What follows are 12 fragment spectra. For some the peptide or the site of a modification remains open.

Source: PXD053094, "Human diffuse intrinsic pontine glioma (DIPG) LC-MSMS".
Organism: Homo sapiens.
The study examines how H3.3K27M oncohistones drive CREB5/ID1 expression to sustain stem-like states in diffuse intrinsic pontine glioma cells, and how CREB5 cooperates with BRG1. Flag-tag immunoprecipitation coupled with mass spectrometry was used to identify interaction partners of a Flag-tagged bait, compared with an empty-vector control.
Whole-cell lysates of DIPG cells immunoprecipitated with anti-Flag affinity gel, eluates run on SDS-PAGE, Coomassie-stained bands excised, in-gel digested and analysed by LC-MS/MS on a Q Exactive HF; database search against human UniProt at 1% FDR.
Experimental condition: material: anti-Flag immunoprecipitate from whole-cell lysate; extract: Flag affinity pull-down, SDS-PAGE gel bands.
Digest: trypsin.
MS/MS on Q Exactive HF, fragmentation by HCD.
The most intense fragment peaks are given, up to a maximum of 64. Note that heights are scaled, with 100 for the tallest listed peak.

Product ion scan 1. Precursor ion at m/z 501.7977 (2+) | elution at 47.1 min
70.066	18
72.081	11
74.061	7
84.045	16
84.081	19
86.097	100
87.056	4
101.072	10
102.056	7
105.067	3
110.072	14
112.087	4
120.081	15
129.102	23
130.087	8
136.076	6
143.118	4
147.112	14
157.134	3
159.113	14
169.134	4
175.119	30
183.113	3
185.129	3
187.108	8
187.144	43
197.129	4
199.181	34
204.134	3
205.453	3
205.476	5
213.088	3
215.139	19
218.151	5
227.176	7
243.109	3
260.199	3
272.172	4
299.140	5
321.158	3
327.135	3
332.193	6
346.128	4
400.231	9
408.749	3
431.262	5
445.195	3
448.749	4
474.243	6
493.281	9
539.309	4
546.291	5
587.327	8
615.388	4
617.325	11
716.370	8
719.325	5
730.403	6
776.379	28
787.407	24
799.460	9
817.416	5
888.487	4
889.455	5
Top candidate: SVFLRPQR, probability 0.75
Assignments: 70.066: immonium P, 72.081: immonium V, 84.045: immonium Q-NH3, 86.097: immonium L/I, 101.072: immonium Q, 112.087: immonium R-NH3, 120.081: immonium F, 159.113: a2, 175.119: y1, 187.108: b2, 400.231: y3, 408.749: y6++, 493.281: precursor-NH3++, 539.309: y4-NH3, 799.460: y6-NH3

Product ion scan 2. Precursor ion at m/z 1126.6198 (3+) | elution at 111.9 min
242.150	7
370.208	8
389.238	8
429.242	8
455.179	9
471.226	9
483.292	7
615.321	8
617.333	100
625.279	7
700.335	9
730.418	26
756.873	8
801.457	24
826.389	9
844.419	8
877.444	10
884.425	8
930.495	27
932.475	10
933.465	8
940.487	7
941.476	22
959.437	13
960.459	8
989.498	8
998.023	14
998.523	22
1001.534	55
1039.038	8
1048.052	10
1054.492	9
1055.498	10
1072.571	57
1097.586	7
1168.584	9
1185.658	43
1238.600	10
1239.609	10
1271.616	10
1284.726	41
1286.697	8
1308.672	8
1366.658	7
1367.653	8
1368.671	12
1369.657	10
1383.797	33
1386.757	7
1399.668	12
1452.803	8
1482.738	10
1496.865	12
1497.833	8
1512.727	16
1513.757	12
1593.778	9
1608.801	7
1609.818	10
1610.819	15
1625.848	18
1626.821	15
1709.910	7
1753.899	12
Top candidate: KNSVWTQDGPSAQILQQLVVLAAEALPMLEK, probability 0.99
Chemical formula: C151H249N39O46S
Monoisotopic mass: 3376.8065 Da
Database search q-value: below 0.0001
Stretches of unproven order: K1-V4, T6-Q7, D8-A12, P27-M28, L29-K31
Assignments: 242.150: QI internal, 370.208: LQQ internal, 389.238: y3, 429.242: b4, 471.226: b8-H2O++, 483.292: QILQ internal, 615.321: b5, 617.333: y5, 700.335: b13++, 730.418: y6, 756.873: b14++, 801.457: y7, 844.419: b7, 877.444: b16++, 930.495: y8, 932.475: b17-H2O++, 941.476: b17++, 989.498: b18-NH3++, 998.023: b18++, 998.523: b18++ M+1, 1001.534: y9, 1039.038: b19-NH3++, 1072.571: y10, 1185.658: y11, 1271.616: b12, 1284.726: y12, 1383.797: y13, 1399.668: b13, 1496.865: y14, 1512.727: b14, 1608.801: b15-NH3, 1625.848: b15, 1753.899: b16

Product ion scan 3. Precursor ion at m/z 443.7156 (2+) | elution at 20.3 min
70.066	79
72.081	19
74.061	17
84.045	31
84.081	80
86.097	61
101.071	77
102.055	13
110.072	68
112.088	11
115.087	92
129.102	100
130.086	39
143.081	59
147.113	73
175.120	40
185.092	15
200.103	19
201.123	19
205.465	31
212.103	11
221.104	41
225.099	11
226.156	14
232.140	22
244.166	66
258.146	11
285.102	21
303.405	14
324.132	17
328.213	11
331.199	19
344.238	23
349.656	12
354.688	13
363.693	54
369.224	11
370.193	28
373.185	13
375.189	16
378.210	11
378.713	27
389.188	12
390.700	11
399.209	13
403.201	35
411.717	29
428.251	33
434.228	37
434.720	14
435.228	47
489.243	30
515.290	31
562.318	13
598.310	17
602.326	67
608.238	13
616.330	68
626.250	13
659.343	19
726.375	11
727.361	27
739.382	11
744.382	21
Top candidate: M(+15.99)HLQEGR, probability 0.99
Chemical formula: C35H59N13O12S
Monoisotopic mass: 885.4127 Da
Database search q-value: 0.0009
Stretches of unproven order: Q4-E5
Assignments: 84.045: immonium E-H2O, 86.097: immonium L/I, 101.071: immonium Q, 102.055: immonium E, 110.072: immonium H, 112.088: immonium R-NH3, 175.120: y1, 221.104: b2-CH4SO, 232.140: y2, 285.102: b2, 370.193: y6++, 411.717: precursor-CH4SO++, 489.243: y4, 602.326: y5, 739.382: y6

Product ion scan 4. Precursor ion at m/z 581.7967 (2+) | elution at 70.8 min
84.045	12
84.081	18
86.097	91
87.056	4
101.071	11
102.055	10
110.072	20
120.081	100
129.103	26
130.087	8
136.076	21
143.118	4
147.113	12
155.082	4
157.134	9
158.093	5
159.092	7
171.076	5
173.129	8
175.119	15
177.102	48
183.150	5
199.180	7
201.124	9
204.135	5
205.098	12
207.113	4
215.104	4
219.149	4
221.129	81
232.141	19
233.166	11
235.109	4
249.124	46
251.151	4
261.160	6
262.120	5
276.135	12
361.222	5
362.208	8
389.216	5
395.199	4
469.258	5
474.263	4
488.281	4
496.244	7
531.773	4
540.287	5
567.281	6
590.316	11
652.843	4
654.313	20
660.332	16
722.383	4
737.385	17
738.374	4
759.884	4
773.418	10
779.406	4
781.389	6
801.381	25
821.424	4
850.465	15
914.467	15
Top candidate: TFLFSATM(+15.99)TK, probability 0.99
Chemical formula: C53H83N11O16S
Monoisotopic mass: 1161.5740 Da
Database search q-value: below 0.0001
Stretches of unproven order: T1-F2, M8-T9
Assignments: 84.081: immonium K-NH3, 86.097: immonium L/I, 120.081: immonium F, 129.103: y1-H2O, 130.087: y1-NH3, 147.113: y1, 207.113: FS-CO internal, 221.129: a2, 233.166: FL-CO internal, 235.109: FS internal, 249.124: b2, 261.160: FL internal, 362.208: b3, 395.199: y3, 496.244: y4, 567.281: y5, 590.316: y6-CH4SO, 654.313: y6, 737.385: y7-CH4SO, 801.381: y7, 850.465: y8-CH4SO, 914.467: y8

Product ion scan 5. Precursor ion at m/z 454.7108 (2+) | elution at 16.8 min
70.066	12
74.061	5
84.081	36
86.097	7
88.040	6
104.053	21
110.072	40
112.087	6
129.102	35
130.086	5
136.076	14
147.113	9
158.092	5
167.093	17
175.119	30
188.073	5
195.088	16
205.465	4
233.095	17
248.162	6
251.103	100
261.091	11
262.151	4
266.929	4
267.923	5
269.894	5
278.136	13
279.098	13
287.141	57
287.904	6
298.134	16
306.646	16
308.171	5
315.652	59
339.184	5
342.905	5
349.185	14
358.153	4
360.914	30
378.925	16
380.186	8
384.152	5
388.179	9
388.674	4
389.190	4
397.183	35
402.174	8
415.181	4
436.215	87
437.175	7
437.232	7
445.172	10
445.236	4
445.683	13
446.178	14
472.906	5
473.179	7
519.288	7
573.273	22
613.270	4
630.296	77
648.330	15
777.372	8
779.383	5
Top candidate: MEETKDR, probability 0.90
Chemical formula: C35H61N11O15S
Monoisotopic mass: 907.4069 Da
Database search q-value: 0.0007
Stretches of unproven order: T4-D6
Assignments: 74.061: immonium T, 84.081: immonium K-NH3, 88.040: immonium D, 104.053: immonium M, 112.087: immonium R-NH3, 158.092: y1-NH3, 175.119: y1, 233.095: a2, 261.091: b2, 380.186: y6-H2O++, 389.190: y6++, 519.288: y4, 648.330: y5, 777.372: y6

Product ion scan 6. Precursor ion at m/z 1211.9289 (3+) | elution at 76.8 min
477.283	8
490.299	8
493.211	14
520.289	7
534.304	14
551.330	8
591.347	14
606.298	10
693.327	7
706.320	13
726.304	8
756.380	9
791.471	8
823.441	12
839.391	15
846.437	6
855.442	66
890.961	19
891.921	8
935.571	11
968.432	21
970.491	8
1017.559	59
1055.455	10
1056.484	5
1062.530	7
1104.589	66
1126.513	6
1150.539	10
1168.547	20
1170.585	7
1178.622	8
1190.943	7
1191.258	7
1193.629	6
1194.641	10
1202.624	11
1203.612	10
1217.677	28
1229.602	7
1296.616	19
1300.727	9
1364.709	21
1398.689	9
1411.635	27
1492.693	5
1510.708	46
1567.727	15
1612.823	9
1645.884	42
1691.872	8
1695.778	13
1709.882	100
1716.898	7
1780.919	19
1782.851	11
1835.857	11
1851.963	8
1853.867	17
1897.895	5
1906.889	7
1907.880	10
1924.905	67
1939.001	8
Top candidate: GISEDSHLESLQDVGQSAAPTFM(+15.99)ISPETVTGTGKK, probability 0.99
Chemical formula: C154H249N41O58S
Monoisotopic mass: 3632.7516 Da
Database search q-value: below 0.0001
Stretches of unproven order: G1-H7, T21-F22, P26-E27, T28-V29, G31-K35
Assignments: 490.299: y5, 493.211: PTFM(+15.99) internal, 591.347: y6, 606.298: PTFM(+15.99)I internal, 693.327: PTFM(+15.99)IS internal, 706.320: b13++, 726.304: b7, 791.471: y8, 823.441: y16-CH4SO++, 839.391: b8, 846.437: y16-H2O++, 855.442: y16++, 890.961: y17++, 891.921: b17++, 968.432: b9, 1017.559: y10, 1055.455: b10, 1062.530: y21++, 1104.589: y11, 1126.513: b22-H2O++, 1150.539: b11-H2O, 1168.547: b11, 1217.677: y12, 1296.616: b12, 1364.709: y13, 1411.635: b13, 1492.693: b14-H2O, 1510.708: b14, 1567.727: b15, 1612.823: y15, 1645.884: y16-CH4SO, 1691.872: y16-H2O, 1695.778: b16, 1709.882: y16, 1780.919: y17, 1835.857: b18-H2O, 1851.963: y18, 1853.867: b18, 1906.889: b19-H2O, 1907.880: b19-NH3, 1924.905: b19, 1939.001: y19

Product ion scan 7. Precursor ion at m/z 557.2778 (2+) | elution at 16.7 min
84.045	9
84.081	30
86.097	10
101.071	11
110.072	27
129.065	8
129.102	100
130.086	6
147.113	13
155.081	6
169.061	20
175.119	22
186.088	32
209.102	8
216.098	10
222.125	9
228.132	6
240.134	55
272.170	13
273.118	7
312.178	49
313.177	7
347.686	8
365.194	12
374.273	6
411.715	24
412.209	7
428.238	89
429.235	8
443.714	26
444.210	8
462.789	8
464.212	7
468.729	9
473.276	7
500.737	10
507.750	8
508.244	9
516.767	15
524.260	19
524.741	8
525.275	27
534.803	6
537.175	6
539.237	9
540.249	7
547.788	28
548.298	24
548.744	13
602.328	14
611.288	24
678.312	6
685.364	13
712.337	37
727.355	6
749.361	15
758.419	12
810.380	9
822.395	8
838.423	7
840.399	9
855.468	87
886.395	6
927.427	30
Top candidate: LNHAQQQM(+15.99)K, probability 0.90
Chemical formula: C45H76N16O15S
Monoisotopic mass: 1112.5397 Da
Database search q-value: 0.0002
Stretches of unproven order: A4-M8
Assignments: 84.045: immonium Q-NH3, 84.081: immonium K-NH3, 86.097: immonium L/I, 101.071: immonium Q, 110.072: immonium H, 129.102: y1-H2O, 130.086: y1-NH3, 147.113: y1, 228.132: b2, 365.194: b3, 411.715: y7-CH4SO++, 443.714: y7++, 500.737: y8++, 525.275: precursor-CH4SO++, 685.364: y6-CH4SO, 749.361: y6

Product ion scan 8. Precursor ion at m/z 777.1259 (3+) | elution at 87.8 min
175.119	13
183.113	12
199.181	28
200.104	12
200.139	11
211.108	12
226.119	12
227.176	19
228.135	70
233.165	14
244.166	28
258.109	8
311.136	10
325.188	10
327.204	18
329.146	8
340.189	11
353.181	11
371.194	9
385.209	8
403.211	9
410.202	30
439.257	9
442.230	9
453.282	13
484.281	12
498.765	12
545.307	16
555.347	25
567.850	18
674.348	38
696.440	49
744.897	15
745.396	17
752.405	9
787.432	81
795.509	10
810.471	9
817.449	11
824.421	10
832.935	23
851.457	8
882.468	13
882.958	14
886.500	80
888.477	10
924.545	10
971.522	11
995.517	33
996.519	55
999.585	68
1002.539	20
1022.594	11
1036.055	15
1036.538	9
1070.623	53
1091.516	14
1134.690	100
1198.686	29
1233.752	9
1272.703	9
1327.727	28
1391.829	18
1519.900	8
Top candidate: LNVAAELVQGTVPLEVPQVKPK, probability 0.90
Chemical formula: C106H181N27O31
Monoisotopic mass: 2328.3417 Da
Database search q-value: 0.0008
Stretches of unproven order: L1-N2, A4-V8, G10-T11, P13-L14, P17-K20, P21-K22
Assignments: 200.139: a2, 211.108: b2-NH3, 228.135: b2, 244.166: y2, 325.188: VPQ internal, 327.204: b3, 340.189: PLE internal, 371.194: VAAE internal, 385.209: AAEL internal, 439.257: VPLE internal, 453.282: PQVK internal, 567.850: y10++, 696.440: y6, 795.509: y7, 810.471: b8, 924.545: y8, 1134.690: y10, 1233.752: y11, 1391.829: y13, 1519.900: y14

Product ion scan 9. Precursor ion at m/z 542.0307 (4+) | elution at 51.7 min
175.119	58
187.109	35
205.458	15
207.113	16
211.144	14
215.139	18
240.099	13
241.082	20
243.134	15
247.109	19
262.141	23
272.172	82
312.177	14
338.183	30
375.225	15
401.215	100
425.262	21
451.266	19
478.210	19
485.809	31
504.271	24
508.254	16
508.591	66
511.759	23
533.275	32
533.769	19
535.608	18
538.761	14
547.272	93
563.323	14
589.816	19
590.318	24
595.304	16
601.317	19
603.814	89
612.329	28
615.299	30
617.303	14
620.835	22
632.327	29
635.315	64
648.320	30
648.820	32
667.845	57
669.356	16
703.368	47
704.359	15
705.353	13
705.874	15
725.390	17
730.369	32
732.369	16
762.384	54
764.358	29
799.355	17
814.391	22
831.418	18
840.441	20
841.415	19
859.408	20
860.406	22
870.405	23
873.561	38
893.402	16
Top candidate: KDHENRLEALQQAQEIDK, probability 0.99
Chemical formula: C90H149N29O33
Monoisotopic mass: 2164.0873 Da
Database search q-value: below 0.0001
Stretches of unproven order: K1-E8, D17-K18
Assignments: 247.109: b4-NH3++, 262.141: y2, 375.225: y3, 504.271: y4, 511.759: b8++, 538.761: b9-NH3++, 547.272: b9++, 595.304: b10-NH3++, 603.814: b10++, 615.299: y5-NH3, 632.327: y5, 635.315: b16+++, 667.845: b11++, 703.368: y6, 814.391: y7-NH3, 831.418: y7

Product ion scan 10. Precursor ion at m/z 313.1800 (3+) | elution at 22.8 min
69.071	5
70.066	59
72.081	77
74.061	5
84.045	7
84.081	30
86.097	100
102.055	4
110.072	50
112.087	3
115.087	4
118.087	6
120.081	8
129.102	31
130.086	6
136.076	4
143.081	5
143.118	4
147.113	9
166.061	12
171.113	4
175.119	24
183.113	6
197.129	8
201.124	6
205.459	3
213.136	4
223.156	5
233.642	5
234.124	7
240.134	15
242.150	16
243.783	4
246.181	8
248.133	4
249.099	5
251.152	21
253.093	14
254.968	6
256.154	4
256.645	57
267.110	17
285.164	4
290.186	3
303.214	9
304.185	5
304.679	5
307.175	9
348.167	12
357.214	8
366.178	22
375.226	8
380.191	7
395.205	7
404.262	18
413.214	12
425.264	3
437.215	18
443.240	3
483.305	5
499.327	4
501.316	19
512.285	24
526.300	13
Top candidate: HDLAPTKR, probability 0.99
Chemical formula: C40H68N14O12
Monoisotopic mass: 936.5141 Da
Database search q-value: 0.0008
Stretches of unproven order: H1-D2
Assignments: 70.066: immonium P, 74.061: immonium T, 84.081: immonium K-NH3, 86.097: immonium L/I, 110.072: immonium H, 112.087: immonium R-NH3, 175.119: y1, 253.093: b2, 303.214: y2, 307.175: precursor-H2O+++, 348.167: b3-H2O, 366.178: b3, 404.262: y3, 437.215: b4, 483.305: y4-H2O, 501.316: y4

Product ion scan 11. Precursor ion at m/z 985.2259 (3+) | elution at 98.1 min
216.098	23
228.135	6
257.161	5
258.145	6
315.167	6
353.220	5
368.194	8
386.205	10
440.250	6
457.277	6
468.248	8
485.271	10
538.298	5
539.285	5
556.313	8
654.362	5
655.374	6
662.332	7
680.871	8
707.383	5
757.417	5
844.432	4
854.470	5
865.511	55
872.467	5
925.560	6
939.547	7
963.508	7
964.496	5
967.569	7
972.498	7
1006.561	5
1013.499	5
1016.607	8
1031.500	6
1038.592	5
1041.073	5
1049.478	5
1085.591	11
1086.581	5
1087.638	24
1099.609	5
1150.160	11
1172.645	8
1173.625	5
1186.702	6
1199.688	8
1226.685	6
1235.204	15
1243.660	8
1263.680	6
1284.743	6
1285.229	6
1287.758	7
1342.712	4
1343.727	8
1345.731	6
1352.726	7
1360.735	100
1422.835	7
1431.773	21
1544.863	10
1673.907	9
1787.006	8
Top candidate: GLSQVAVTVQALLELAPPKQQQHQLSAV, probability 0.90
Chemical formula: C131H221N37O40
Monoisotopic mass: 2952.6397 Da
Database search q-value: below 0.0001
Stretches of unproven order: G1-S3, V9-L12, P18-Q22, H23-V28
Assignments: 216.098: SQ internal, 228.135: QV internal, 257.161: KQ internal, 258.145: b3, 315.167: SQV internal, 368.194: b4-H2O, 386.205: b4, 457.277: a5, 468.248: b5-NH3, 485.271: b5, 538.298: b6-H2O, 539.285: b6-NH3, 556.313: b6, 654.362: y6, 655.374: b7, 680.871: y12++, 707.383: y13-H2O++, 1041.073: y19-H2O++, 1099.609: y20++, 1150.160: y21++, 1199.688: y22++, 1226.685: y23-NH3++, 1235.204: y23++, 1263.680: y11, 1284.743: y24++, 1342.712: y12-H2O, 1343.727: y12-NH3, 1360.735: y12, 1431.773: y13, 1544.863: y14, 1673.907: y15, 1787.006: y16

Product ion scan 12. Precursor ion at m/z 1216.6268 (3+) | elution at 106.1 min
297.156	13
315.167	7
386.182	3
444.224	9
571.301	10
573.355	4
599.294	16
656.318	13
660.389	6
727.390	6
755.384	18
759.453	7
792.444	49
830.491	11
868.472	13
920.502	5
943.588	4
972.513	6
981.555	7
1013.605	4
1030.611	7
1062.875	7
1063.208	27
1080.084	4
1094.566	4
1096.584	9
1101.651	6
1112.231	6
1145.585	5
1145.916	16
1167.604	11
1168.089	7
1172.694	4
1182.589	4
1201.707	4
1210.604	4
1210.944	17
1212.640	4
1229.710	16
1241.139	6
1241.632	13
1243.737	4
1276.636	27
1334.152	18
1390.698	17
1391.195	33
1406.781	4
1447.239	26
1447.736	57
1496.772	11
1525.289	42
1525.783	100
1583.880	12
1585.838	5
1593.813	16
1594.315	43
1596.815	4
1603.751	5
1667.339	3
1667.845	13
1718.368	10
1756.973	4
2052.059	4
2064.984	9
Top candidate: NVTFHGVLLDAFFNESSADWREVWALVQAGIR, probability 0.90
Chemical formula: C168H247N45O47
Monoisotopic mass: 3646.8321 Da
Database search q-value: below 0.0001
Stretches of unproven order: N1-V2, F12-E15, S16-D19, W20-V23, W24-R32
Assignments: 297.156: b3-H2O, 315.167: b3, 386.182: TFH internal, 444.224: b4-H2O, 571.301: a5, 599.294: b5, 656.318: b6, 727.390: a7, 755.384: b7, 792.444: y13++, 868.472: b8, 972.513: y17++, 981.555: b9, 1013.605: y9, 1096.584: b10, 1145.585: y30+++, 1145.916: y30+++ M+1, 1167.604: b11, 1210.604: precursor-H2O+++, 1210.944: precursor-NH3+++, 1241.139: y21++, 1241.632: y21++ M+1, 1276.636: y22++, 1334.152: y23++, 1390.698: y24++, 1391.195: y24++ M+1, 1447.239: y25++, 1447.736: y25++ M+1, 1496.772: y26++, 1525.289: y27++, 1525.783: y27++ M+1, 1583.880: y13, 1593.813: y28++, 1594.315: y28++ M+1, 1667.339: y29++, 1667.845: y29++ M+1, 2064.984: b19